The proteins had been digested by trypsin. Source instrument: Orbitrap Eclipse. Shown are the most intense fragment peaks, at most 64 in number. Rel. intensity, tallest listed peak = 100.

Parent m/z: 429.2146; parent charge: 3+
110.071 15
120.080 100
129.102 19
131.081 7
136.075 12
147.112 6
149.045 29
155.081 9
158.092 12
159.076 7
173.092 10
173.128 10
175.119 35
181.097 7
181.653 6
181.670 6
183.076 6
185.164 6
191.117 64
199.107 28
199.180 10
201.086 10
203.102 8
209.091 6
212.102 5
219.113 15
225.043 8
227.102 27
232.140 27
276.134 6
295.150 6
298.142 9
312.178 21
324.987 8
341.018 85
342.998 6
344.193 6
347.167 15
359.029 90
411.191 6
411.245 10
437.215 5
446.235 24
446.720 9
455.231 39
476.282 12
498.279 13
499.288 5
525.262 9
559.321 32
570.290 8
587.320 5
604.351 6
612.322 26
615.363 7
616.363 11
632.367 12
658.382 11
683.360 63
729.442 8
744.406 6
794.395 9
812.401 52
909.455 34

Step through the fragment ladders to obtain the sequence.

Precursor m/z 429.2146, charge 3+, neutral mass 1284.622 Da.

y ladder from the C-terminus, baseline water + proton = 19.018:
y1 175.119: +156.101 = R
y2 312.178: +137.059 = H
y3 411.245: +99.067 = V
y4 498.279: +87.034 = S
y5 612.322: +114.043 = N
y6 683.360: +71.038 = A
y7 812.401: +129.041 = E
y8 909.455: +97.054 = P
From: last y ion; to: whole peptide (MH+); difference: 376.17 = a stretch of undetermined residues

b ions: N-terminus first, starting mass one proton (1.007):
b2 219.113: +218.106 = a mass that would fit A + F
b3 276.134: +57.021 = G

Between the cleavages of b 276.134 and y 909.455, by the precursor mass: 101.05 = T

Result: <gap 218.106>GTPEANSVHR, incomplete where a mass is shown.

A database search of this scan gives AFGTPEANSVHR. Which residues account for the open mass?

218.106 = AF (calculated 218.106)
Whole peptide: calculated 1284.621 Da, measured 1284.622.

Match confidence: 0.99
Ions assigned: 175.119 = y1+, 312.178 = y2+, 411.245 = y3+, 498.279 = y4+, 612.322 = y5+, 683.360 = y6+, 812.401 = y7+, 909.455 = y8+, 455.231 = y8++, 219.113 = b2+, 276.134 = b3+, 158.092 = y1-NH3+, 295.150 = y2-NH3+, 794.395 = y7-H2O+, 446.720 = y8-NH3++, 525.262 = y10-H2O++, 191.117 = a2+, 131.081 = int(GT-CO), 159.076 = int(GT), 173.092 = int(EA-CO), 181.097 = int(TP-H2O), 183.076 = int(EA-H2O), 199.107 = int(TP), 201.086 = int(EA), 209.091 = int(PE-H2O), 227.102 = int(PE), 298.142 = int(PEA), 110.071 = Imm-H, 120.080 = Imm-F